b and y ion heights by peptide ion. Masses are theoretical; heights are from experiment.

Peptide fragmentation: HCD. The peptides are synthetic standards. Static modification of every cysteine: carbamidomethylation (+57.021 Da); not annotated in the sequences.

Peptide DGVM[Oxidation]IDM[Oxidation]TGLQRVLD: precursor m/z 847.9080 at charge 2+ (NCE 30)
peak_mz:134.045 | I:1 | assignment:y1 / peak_mz:173.056 | I:5 | assignment:b2 /
peak_mz:247.129 | I:6 | assignment:y2 / peak_mz:272.124 | I:71 | assignment:b3 /
peak_mz:346.197 | I:2 | assignment:y3 / peak_mz:419.159 | I:100 | assignment:b4 /
peak_mz:502.298 | I:31 | assignment:y4 / peak_mz:532.244 | I:13 | assignment:b5 /
peak_mz:630.357 | I:27 | assignment:y5 / peak_mz:638.832 | I:5 | assignment:y11 2+ /
peak_mz:647.271 | I:8 | assignment:b6 / peak_mz:675.313 | I:20 | assignment:b12 2+ /
peak_mz:712.350 | I:7 | assignment:y12 2+ / peak_mz:724.847 | I:7 | assignment:b13 2+ /
peak_mz:743.441 | I:11 | assignment:y6 / peak_mz:781.389 | I:2 | assignment:b14 2+ /
peak_mz:794.306 | I:4 | assignment:b7 / peak_mz:800.462 | I:45 | assignment:y7 /
peak_mz:895.354 | I:2 | assignment:b8 / peak_mz:901.510 | I:36 | assignment:y8 /
peak_mz:1048.546 | I:27 | assignment:y9 / peak_mz:1163.573 | I:68 | assignment:y10 /
peak_mz:1276.657 | I:35 | assignment:y11 / peak_mz:1349.619 | I:3 | assignment:b12 /
peak_mz:1423.692 | I:8 | assignment:y12

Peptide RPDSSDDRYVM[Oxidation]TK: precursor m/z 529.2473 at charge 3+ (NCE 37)
peak_mz:147.113 | I:39 | assignment:y1 / peak_mz:248.160 | I:24 | assignment:y2 /
peak_mz:395.196 | I:7 | assignment:y3 / peak_mz:407.218 | I:11 | assignment:y6 2+ /
peak_mz:456.220 | I:50 | assignment:b4 / peak_mz:464.731 | I:44 | assignment:y7 2+ /
peak_mz:465.207 | I:39 | assignment:b8 2+ / peak_mz:543.252 | I:4 | assignment:b5 /
peak_mz:546.739 | I:39 | assignment:b9 2+ / peak_mz:565.761 | I:6 | assignment:y9 2+ /
peak_mz:596.273 | I:53 | assignment:b10 2+ / peak_mz:657.328 | I:9 | assignment:y5 /
peak_mz:658.279 | I:100 | assignment:b6 / peak_mz:669.791 | I:18 | assignment:b11 2+ /
peak_mz:773.306 | I:24 | assignment:b7

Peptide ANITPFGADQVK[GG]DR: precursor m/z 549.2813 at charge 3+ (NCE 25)
peak_mz:175.119 | I:2 | assignment:y1 / peak_mz:186.087 | I:23 | assignment:b2 /
peak_mz:290.146 | I:2 | assignment:y2 / peak_mz:299.171 | I:7 | assignment:b3 /
peak_mz:400.219 | I:9 | assignment:b4 / peak_mz:501.752 | I:1 | assignment:y8 2+ /
peak_mz:532.284 | I:8 | assignment:y3 / peak_mz:575.286 | I:5 | assignment:y9 2+ /
peak_mz:623.812 | I:100 | assignment:y10 2+ / peak_mz:631.352 | I:4 | assignment:y4 /
peak_mz:674.336 | I:51 | assignment:y11 2+ / peak_mz:730.878 | I:7 | assignment:y12 2+ /
peak_mz:759.411 | I:4 | assignment:y5 / peak_mz:874.438 | I:4 | assignment:y6 /
peak_mz:945.475 | I:2 | assignment:y7 / peak_mz:1002.496 | I:7 | assignment:y8 /
peak_mz:1149.565 | I:2 | assignment:y9 / peak_mz:1246.617 | I:2 | assignment:y10

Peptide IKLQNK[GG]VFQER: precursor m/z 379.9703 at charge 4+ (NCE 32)
peak_mz:175.119 | I:24 | assignment:y1 / peak_mz:242.186 | I:11 | assignment:b2 /
peak_mz:280.508 | I:1 | assignment:b6 3+ / peak_mz:290.148 | I:3 | assignment:y4 2+ /
peak_mz:304.162 | I:29 | assignment:y2 / peak_mz:355.270 | I:3 | assignment:b3 /
peak_mz:420.259 | I:2 | assignment:b6 2+ / peak_mz:432.220 | I:56 | assignment:y3 /
peak_mz:460.751 | I:2 | assignment:y6 2+ / peak_mz:483.329 | I:2 | assignment:b4 /
peak_mz:579.289 | I:100 | assignment:y4 / peak_mz:597.372 | I:5 | assignment:b5 /
peak_mz:678.357 | I:24 | assignment:y5 / peak_mz:839.510 | I:1 | assignment:b6 /
peak_mz:920.495 | I:3 | assignment:y6

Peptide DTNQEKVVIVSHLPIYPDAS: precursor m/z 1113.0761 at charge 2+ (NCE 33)
peak_mz:217.082 | I:6 | assignment:b2 / peak_mz:331.125 | I:9 | assignment:b3 /
peak_mz:389.167 | I:100 | assignment:y4 / peak_mz:459.183 | I:23 | assignment:b4 /
peak_mz:552.230 | I:61 | assignment:y5 / peak_mz:588.226 | I:23 | assignment:b5 /
peak_mz:675.854 | I:43 | assignment:b12 2+ / peak_mz:716.321 | I:6 | assignment:b6 /
peak_mz:732.396 | I:51 | assignment:b13 2+ / peak_mz:762.367 | I:55 | assignment:y7 /
peak_mz:780.923 | I:7 | assignment:b14 2+ / peak_mz:815.389 | I:35 | assignment:b7 /
peak_mz:837.465 | I:22 | assignment:b15 2+ / peak_mz:875.451 | I:11 | assignment:y8 /
peak_mz:914.458 | I:29 | assignment:b8 / peak_mz:918.996 | I:7 | assignment:b16 2+ /
peak_mz:1027.542 | I:20 | assignment:b9 / peak_mz:1055.563 | I:6 | assignment:y19 2+ /
peak_mz:1126.610 | I:12 | assignment:b10 / peak_mz:1213.642 | I:15 | assignment:b11 /
peak_mz:1350.701 | I:6 | assignment:b12 / peak_mz:1410.763 | I:6 | assignment:y13 /
peak_mz:1463.785 | I:12 | assignment:b13

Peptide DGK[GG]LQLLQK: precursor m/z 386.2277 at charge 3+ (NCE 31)
peak_mz:147.113 | I:41 | assignment:y1 / peak_mz:173.056 | I:23 | assignment:b2 /
peak_mz:194.631 | I:2 | assignment:y3 2+ / peak_mz:208.100 | I:8 | assignment:b3 2+ /
peak_mz:251.173 | I:3 | assignment:y4 2+ / peak_mz:275.171 | I:47 | assignment:y2 /
peak_mz:388.255 | I:70 | assignment:y3 / peak_mz:415.194 | I:100 | assignment:b3 /
peak_mz:501.340 | I:61 | assignment:y4 / peak_mz:528.278 | I:25 | assignment:b4 /
peak_mz:629.398 | I:18 | assignment:y5 / peak_mz:656.336 | I:9 | assignment:b5 /
peak_mz:742.482 | I:17 | assignment:y6 / peak_mz:769.420 | I:3 | assignment:b6

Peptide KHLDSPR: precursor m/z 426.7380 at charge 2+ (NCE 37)
peak_mz:175.119 | I:35 | assignment:y1 / peak_mz:266.161 | I:6 | assignment:b2 /
peak_mz:272.172 | I:12 | assignment:y2 / peak_mz:359.204 | I:81 | assignment:y3 /
peak_mz:362.690 | I:50 | assignment:y6 2+ / peak_mz:474.231 | I:46 | assignment:y4 /
peak_mz:587.315 | I:100 | assignment:y5 / peak_mz:724.374 | I:33 | assignment:y6

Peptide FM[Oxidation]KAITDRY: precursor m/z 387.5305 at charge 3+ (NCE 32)
peak_mz:182.081 | I:2 | assignment:y1 / peak_mz:212.107 | I:1 | assignment:b3 2+ /
peak_mz:277.632 | I:1 | assignment:y4 2+ / peak_mz:295.111 | I:10 | assignment:b2 /
peak_mz:338.182 | I:29 | assignment:y2 / peak_mz:423.206 | I:5 | assignment:b3 /
peak_mz:433.740 | I:2 | assignment:y7 2+ / peak_mz:453.209 | I:32 | assignment:y3 /
peak_mz:494.243 | I:13 | assignment:b4 / peak_mz:507.258 | I:3 | assignment:y8 2+ /
peak_mz:554.257 | I:100 | assignment:y4 / peak_mz:667.341 | I:30 | assignment:y5 /
peak_mz:738.378 | I:42 | assignment:y6 / peak_mz:866.473 | I:3 | assignment:y7

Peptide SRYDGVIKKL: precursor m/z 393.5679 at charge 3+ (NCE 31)
peak_mz:132.102 | I:7 | assignment:y1 / peak_mz:244.140 | I:14 | assignment:b2 /
peak_mz:251.192 | I:5 | assignment:y4 2+ / peak_mz:260.197 | I:50 | assignment:y2 /
peak_mz:261.619 | I:3 | assignment:b4 2+ / peak_mz:290.130 | I:2 | assignment:b5 2+ /
peak_mz:300.726 | I:2 | assignment:y5 2+ / peak_mz:329.237 | I:3 | assignment:y6 2+ /
peak_mz:388.292 | I:33 | assignment:y3 / peak_mz:407.204 | I:6 | assignment:b3 /
peak_mz:501.376 | I:14 | assignment:y4 / peak_mz:522.231 | I:43 | assignment:b4 /
peak_mz:524.301 | I:2 | assignment:b9 2+ / peak_mz:579.252 | I:100 | assignment:b5 /
peak_mz:678.321 | I:31 | assignment:b6 / peak_mz:791.405 | I:10 | assignment:b7 /
peak_mz:919.500 | I:7 | assignment:b8

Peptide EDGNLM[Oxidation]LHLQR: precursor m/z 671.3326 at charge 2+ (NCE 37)
peak_mz:175.119 | I:50 | assignment:y1 / peak_mz:245.077 | I:8 | assignment:b2 /
peak_mz:302.098 | I:5 | assignment:b3 / peak_mz:303.178 | I:43 | assignment:y2 /
peak_mz:333.706 | I:3 | assignment:y5 2+ / peak_mz:407.224 | I:5 | assignment:y6 2+ /
peak_mz:416.141 | I:8 | assignment:b4 / peak_mz:416.262 | I:64 | assignment:y3 /
peak_mz:463.766 | I:4 | assignment:y7 2+ / peak_mz:529.225 | I:8 | assignment:b5 /
peak_mz:549.298 | I:3 | assignment:y9 2+ / peak_mz:553.320 | I:100 | assignment:y4 /
peak_mz:606.811 | I:5 | assignment:y10 2+ / peak_mz:666.405 | I:82 | assignment:y5 /
peak_mz:813.440 | I:22 | assignment:y6 / peak_mz:926.524 | I:7 | assignment:y7 /
peak_mz:1167.546 | I:3 | assignment:b10